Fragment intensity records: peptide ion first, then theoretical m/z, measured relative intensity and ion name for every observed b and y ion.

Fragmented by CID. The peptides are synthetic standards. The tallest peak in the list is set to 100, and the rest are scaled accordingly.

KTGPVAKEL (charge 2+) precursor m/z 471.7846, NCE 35
230.150 : 16 = b2
242.150 : 4 = b5^2+
261.145 : 7 = y2
277.668 : 1 = b6^2+
280.176 : 1 = y5^2+
287.171 : 2 = b3
328.703 : 10 = y6^2+
341.716 : 3 = b7^2+
357.213 : 10 = y7^2+
384.224 : 3 = b4
389.239 : 30 = y3
406.237 : 86 = b8^2+
407.737 : 7 = y8^2+
460.277 : 23 = y4
483.293 : 11 = b5
554.330 : 30 = b6
559.345 : 2 = y5
656.398 : 13 = y6
682.425 : 63 = b7
713.419 : 54 = y7
811.467 : 5 = b8
814.467 : 100 = y8

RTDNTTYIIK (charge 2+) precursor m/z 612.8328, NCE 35
258.156 : 2 = b2
260.197 : 17 = y2
319.200 : 1 = y5^2+
345.164 : 2 = b6^2+
373.183 : 27 = b3
373.281 : 27 = y3
426.696 : 2 = b7^2+
426.745 : 2 = y7^2+
483.238 : 4 = b8^2+
484.258 : 1 = y8^2+
487.226 : 3 = b4
536.344 : 5 = y4
539.780 : 2 = b9^2+
588.274 : 5 = b5
637.392 : 1 = y5
689.321 : 12 = b6
738.440 : 2 = y6
852.385 : 77 = b7
852.483 : 77 = y7
965.469 : 100 = b8
967.509 : 4 = y8
1068.557 : 4 = y9
1078.553 : 60 = b9

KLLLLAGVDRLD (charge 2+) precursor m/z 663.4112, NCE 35
242.186 : 5 = b2
247.129 : 1 = y2
355.252 : 10 = b7^2+
355.270 : 10 = b3
373.196 : 1 = y7^2+
403.230 : 17 = y3
429.738 : 1 = y8^2+
462.300 : 1 = b9^2+
468.354 : 24 = b4
486.280 : 1 = y9^2+
518.257 : 17 = y4
540.350 : 22 = b10^2+
581.438 : 42 = b5
596.892 : 48 = b11^2+
599.364 : 3 = y11^2+
617.325 : 13 = y5
652.476 : 37 = b6
674.347 : 80 = y6
709.497 : 6 = b7
745.384 : 100 = y7
808.565 : 12 = b8
858.468 : 71 = y8
923.592 : 12 = b9
971.552 : 39 = y9
1079.693 : 4 = b10
1084.636 : 39 = y10
1192.778 : 1 = b11
1197.720 : 20 = y11

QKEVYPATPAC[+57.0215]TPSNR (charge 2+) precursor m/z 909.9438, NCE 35
257.161 : 1 = b2
289.162 : 1 = y2
376.194 : 1 = y3
386.203 : 2 = b3
473.247 : 5 = y4
485.272 : 1 = b4
502.235 : 1 = y9^2+
543.285 : 1 = b10^2+
574.294 : 2 = y5
586.280 : 1 = y11^2+
623.300 : 1 = b11^2+
648.335 : 7 = b5
667.812 : 2 = y12^2+
717.346 : 1 = y13^2+
722.350 : 1 = b13^2+
734.325 : 1 = y6
745.388 : 1 = b6
805.362 : 1 = y7
816.425 : 1 = b7
902.415 : 100 = y8
917.473 : 1 = b8
1003.463 : 6 = y9
1074.500 : 2 = y10
1085.563 : 1 = b10
1171.552 : 60 = y11
1245.593 : 1 = b11
1334.616 : 14 = y12
1346.641 : 1 = b12
1433.684 : 4 = y13
1443.694 : 1 = b13
1562.727 : 4 = y14
1644.769 : 1 = b15

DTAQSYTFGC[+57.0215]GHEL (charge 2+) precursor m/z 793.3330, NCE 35
261.145 : 2 = y2
288.119 : 4 = b3
398.203 : 9 = y3
410.176 : 4 = y7^2+
416.178 : 15 = b4
455.225 : 28 = y4
503.210 : 12 = b5
542.232 : 17 = y9^2+
585.748 : 5 = y10^2+
615.255 : 28 = y5
649.777 : 25 = y11^2+
663.264 : 11 = b12^2+
666.273 : 15 = b6
672.277 : 84 = y6
685.296 : 37 = y12^2+
727.786 : 100 = b13^2+
735.820 : 76 = y13^2+
767.321 : 26 = b7
819.345 : 51 = y7
914.389 : 21 = b8
920.393 : 69 = y8
971.411 : 16 = b9
1083.456 : 43 = y9
1131.441 : 29 = b10
1170.488 : 71 = y10
1188.463 : 8 = b11
1298.547 : 8 = y11
1325.521 : 3 = b12
1369.584 : 2 = y12
1454.564 : 1 = b13

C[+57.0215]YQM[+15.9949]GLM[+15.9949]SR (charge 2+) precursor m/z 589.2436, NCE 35
175.119 : 2 = y1
262.151 : 28 = y2
290.150 : 1 = y5^2+
324.101 : 34 = b2
363.667 : 1 = y6^2+
409.186 : 49 = y3
427.697 : 20 = y7^2+
452.160 : 39 = b3
509.228 : 9 = y8^2+
522.270 : 12 = y4
579.292 : 92 = y5
599.195 : 14 = b4
656.217 : 5 = b5
726.327 : 82 = y6
769.301 : 19 = b6
854.386 : 100 = y7
916.336 : 20 = b7
1003.368 : 5 = b8
1017.449 : 3 = y8

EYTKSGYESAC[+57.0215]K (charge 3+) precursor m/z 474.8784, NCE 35
147.113 : 3 = y1
189.594 : 1 = y3^2+
233.110 : 15 = y4^2+
293.113 : 5 = b2
297.631 : 18 = y5^2+
307.143 : 8 = y2
333.658 : 1 = b6^2+
378.181 : 25 = y3
379.163 : 14 = y6^2+
394.161 : 1 = b3
407.674 : 4 = y7^2+
451.190 : 45 = y8^2+
465.213 : 100 = y4
515.237 : 36 = y9^2+
522.256 : 1 = b4
523.227 : 1 = b9^2+
565.761 : 26 = y10^2+
594.255 : 46 = y5
609.288 : 1 = b5
638.761 : 2 = b11^2+
647.293 : 2 = y11^2+
666.309 : 4 = b6
757.319 : 4 = y6
814.340 : 1 = y7
829.373 : 1 = b7
901.372 : 1 = y8
958.415 : 1 = b8
1029.467 : 1 = y9

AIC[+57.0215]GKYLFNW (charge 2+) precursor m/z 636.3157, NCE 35
185.128 : 1 = b2
205.097 : 7 = y1
319.140 : 16 = y2
345.159 : 10 = b3
347.173 : 1 = b6^2+
402.181 : 2 = b4
464.240 : 1 = y7^2+
466.208 : 18 = y3
477.249 : 1 = b8^2+
530.276 : 6 = b5
534.271 : 14 = b9^2+
544.255 : 100 = y8^2+
579.293 : 5 = y4
600.797 : 3 = y9^2+
693.339 : 5 = b6
742.356 : 5 = y5
806.423 : 31 = b7
870.451 : 2 = y6
927.472 : 25 = y7
953.491 : 31 = b8
1067.534 : 22 = b9
1087.503 : 22 = y8

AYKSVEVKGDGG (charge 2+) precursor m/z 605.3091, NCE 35
235.108 : 10 = b2
248.088 : 2 = y3
305.109 : 7 = y4
331.161 : 1 = y7^2+
363.203 : 10 = b3
380.695 : 1 = y8^2+
389.211 : 1 = b7^2+
424.211 : 1 = y9^2+
433.204 : 24 = y5
450.235 : 15 = b4
453.258 : 2 = b8^2+
481.769 : 7 = b9^2+
488.259 : 67 = y10^2+
532.273 : 37 = y6
539.282 : 100 = b10^2+
549.303 : 22 = b5
567.793 : 20 = b11^2+
569.791 : 12 = y11^2+
661.315 : 27 = y7
678.346 : 20 = b6
760.384 : 28 = y8
777.414 : 15 = b7
847.416 : 86 = y9
905.509 : 13 = b8
962.531 : 5 = b9
975.511 : 8 = y10
1077.557 : 1 = b10

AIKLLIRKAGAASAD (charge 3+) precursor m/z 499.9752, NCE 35
157.115 : 6 = b3^2+
185.128 : 3 = b2
205.082 : 4 = y2
270.199 : 1 = b5^2+
292.114 : 1 = y3
313.223 : 1 = b3
326.741 : 1 = b6^2+
363.151 : 1 = y4
404.792 : 1 = b7^2+
426.307 : 21 = b4
434.188 : 13 = y5
468.839 : 2 = b8^2+
480.267 : 3 = y10^2+
491.210 : 1 = y6
504.358 : 1 = b9^2+
532.869 : 2 = b10^2+
536.809 : 7 = y11^2+
539.392 : 4 = b5
562.247 : 1 = y7
568.387 : 8 = b11^2+
593.351 : 27 = y12^2+
603.906 : 11 = b12^2+
647.422 : 38 = b13^2+
652.476 : 3 = b6
657.399 : 100 = y13^2+
682.940 : 81 = b14^2+
690.342 : 1 = y8
808.577 : 1 = b7
846.443 : 1 = y9
936.672 : 1 = b8
959.527 : 1 = y10
1007.709 : 1 = b9
1064.730 : 1 = b10
1072.611 : 1 = y11
1135.767 : 1 = b11
1206.804 : 1 = b12

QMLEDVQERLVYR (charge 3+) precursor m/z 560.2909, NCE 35
169.595 : 1 = y2^2+
175.119 : 7 = y1
219.129 : 3 = y3^2+
260.106 : 8 = b2
338.182 : 4 = y2
353.722 : 5 = y5^2+
418.243 : 12 = y6^2+
437.251 : 11 = y3
482.272 : 31 = y7^2+
502.233 : 11 = b4
531.806 : 35 = y8^2+
550.335 : 13 = y4
565.269 : 2 = b9^2+
589.320 : 100 = y9^2+
617.260 : 7 = b5
621.811 : 5 = b10^2+
653.841 : 78 = y10^2+
671.345 : 7 = b11^2+
706.436 : 3 = y5
710.383 : 55 = y11^2+
716.328 : 13 = b6
752.877 : 8 = b12^2+
775.903 : 16 = y12^2+
835.478 : 4 = y6
844.387 : 4 = b7
963.537 : 1 = y7
973.430 : 10 = b8

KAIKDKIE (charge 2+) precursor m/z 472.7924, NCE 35
148.060 : 8 = y1
200.139 : 4 = b2
221.163 : 1 = b4^2+
252.637 : 1 = y4^2+
261.145 : 13 = y2
313.223 : 9 = b3
342.724 : 9 = b6^2+
373.226 : 7 = y6^2+
389.239 : 14 = y3
399.266 : 100 = b7^2+
408.745 : 34 = y7^2+
441.318 : 29 = b4
504.266 : 15 = y4
556.345 : 17 = b5
632.361 : 23 = y5
684.440 : 23 = b6
745.445 : 31 = y6
797.524 : 19 = b7
816.483 : 61 = y7

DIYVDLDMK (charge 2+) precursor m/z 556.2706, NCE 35
229.118 : 22 = b2
253.636 : 1 = y4^2+
278.153 : 2 = y2
311.149 : 1 = y5^2+
392.182 : 14 = b3
393.180 : 8 = y3
442.215 : 15 = y7^2+
491.250 : 10 = b4
498.757 : 1 = y8^2+
506.264 : 3 = y4
606.277 : 2 = b5
621.291 : 17 = y5
719.361 : 4 = b6
720.360 : 27 = y6
834.388 : 3 = b7
883.423 : 100 = y7
965.428 : 2 = b8

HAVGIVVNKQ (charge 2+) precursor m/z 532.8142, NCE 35
209.103 : 98 = b2
275.171 : 17 = y2
289.176 : 1 = b6^2+
294.179 : 5 = y5^2+
308.172 : 29 = b3
338.711 : 4 = b7^2+
365.193 : 8 = b4
379.232 : 4 = y7^2+
389.214 : 28 = y3
395.732 : 2 = b8^2+
459.780 : 46 = b9^2+
464.285 : 2 = y9^2+
478.277 : 54 = b5
488.283 : 20 = y4
577.346 : 86 = b6
587.351 : 23 = y5
676.414 : 100 = b7
700.435 : 5 = y6
757.457 : 52 = y7
790.457 : 76 = b8
856.525 : 83 = y8
918.552 : 41 = b9
927.562 : 19 = y9